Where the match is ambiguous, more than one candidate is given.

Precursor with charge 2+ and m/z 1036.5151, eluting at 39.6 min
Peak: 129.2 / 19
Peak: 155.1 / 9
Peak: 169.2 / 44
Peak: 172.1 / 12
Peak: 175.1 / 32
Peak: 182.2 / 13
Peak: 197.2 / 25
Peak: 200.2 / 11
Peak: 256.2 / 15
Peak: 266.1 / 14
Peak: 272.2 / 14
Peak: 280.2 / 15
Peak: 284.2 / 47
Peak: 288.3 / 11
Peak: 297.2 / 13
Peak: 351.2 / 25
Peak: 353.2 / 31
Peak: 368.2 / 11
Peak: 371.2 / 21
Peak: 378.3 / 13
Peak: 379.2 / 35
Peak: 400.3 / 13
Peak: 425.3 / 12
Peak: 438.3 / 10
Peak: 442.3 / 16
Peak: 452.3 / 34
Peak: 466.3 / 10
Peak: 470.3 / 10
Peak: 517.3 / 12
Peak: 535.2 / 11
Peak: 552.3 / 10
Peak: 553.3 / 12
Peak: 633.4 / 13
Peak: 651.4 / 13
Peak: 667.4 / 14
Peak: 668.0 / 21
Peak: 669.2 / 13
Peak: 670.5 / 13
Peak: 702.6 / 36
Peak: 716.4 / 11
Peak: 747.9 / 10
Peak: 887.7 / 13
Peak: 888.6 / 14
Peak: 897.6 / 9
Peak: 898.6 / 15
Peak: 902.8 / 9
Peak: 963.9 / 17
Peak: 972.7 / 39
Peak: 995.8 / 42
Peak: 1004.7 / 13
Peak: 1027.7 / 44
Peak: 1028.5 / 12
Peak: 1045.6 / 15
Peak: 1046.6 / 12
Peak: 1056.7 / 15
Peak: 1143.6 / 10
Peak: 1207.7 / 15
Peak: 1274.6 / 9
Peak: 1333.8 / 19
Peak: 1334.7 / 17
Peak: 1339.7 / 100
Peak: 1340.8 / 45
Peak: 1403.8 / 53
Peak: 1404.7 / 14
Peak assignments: 175.1 is y(1) +R, 288.3 is y(2) +L, 425.3 is y(3) +H, 1207.7 is y(9), 1403.8 is y(11) +PV, 702.6 is y(11)^2, 888.6 is y(15)^2, 972.7 is y(17)^2 +AP, 200.2 is b(2) +QA, 297.2 is b(3) +P, 182.2 is b(2)-H2O, 280.2 is b(3)-NH3, 378.3 is b(4)-H2O, 379.2 is b(4)-NH3, 466.3 is b(5)-NH3, 552.3 is b(6)-H2O, 651.4 is b(7)-H2O, 172.1 is a(2), 368.2 is a(4), 553.3 is y(4) or b(6)-NH3, 1027.7 is precursor-H2O^2, 1404.7 is y(11) M+1
Candidate: QAPVSSVPVSYM[Oxidation]QEQHLR (high)
Molecular formula: C89H142N26O29S | Precursor mass error: -0.0 ppm | Share of listed intensity explained: 34% | Precursor neutral mass: 2071.016 Da | Residues whose order the peaks leave open: V4-V7, P8-V9, S10-Q15

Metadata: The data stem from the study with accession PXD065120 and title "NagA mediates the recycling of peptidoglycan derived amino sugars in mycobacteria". In terms of species, the sample is from Mycolicibacterium smegmatis. The sample: material: whole cells; medium: Middlebrook 7H9; time: mid-exponential phase (OD600 0.8); genotype: wild type. Enzyme used for proteolysis: trypsin. For these measurements the instrument was Orbitrap Fusion. Fragment m/z values are accurate only to about 0.5.